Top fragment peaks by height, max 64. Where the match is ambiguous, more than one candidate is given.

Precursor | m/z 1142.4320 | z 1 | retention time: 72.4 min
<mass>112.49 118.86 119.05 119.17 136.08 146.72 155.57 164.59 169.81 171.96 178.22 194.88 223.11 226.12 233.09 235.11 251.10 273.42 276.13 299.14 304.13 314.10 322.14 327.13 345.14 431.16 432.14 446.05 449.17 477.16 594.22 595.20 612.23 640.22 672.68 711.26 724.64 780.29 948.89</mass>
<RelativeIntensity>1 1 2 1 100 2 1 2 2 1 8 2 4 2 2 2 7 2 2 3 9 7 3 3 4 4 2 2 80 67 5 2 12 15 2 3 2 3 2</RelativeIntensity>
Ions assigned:
y2 +YY	345.14
b3 +[Gln->pyro-Glu]-QSD	314.10
b4 +Y	477.16
b5 +Y	640.22
b6 +A	711.26
y2-H2O	327.13
b7-H2O	780.29
a4	449.17
a5	612.23
internal SY-CO	223.11
internal SY-H2O	233.09
internal YA	235.11
internal SY	251.10
internal YAS-H2O	304.13
internal YAS	322.14
immonium Y	136.08
ID: [Gln->pyro-Glu]-QSDYYASYY, secure
Modified residues: cyclisation to pyroglutamate on the N-terminus | Elemental formula: C54H63N9O19 | Theoretical neutral mass: 1141.4240 Da | Error: +0.6 ppm | Explained intensity: 86% | Backbone bonds with an ion: 5 of 8 | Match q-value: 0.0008 | Source protein: Protein transport protein Sec16A (SEC16A, O15027) | Position in protein: 1252-1260 | Stretches of unproven order: Q1-D3

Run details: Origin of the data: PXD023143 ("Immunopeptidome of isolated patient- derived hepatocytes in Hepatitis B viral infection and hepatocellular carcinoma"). Source organism: Homo sapiens. The sample: extract: HLA-I bound peptides (immunoprecipitation). Proteolytic digestion was not part of the sample preparation. Run on Orbitrap Fusion Lumos, fragmented with HCD.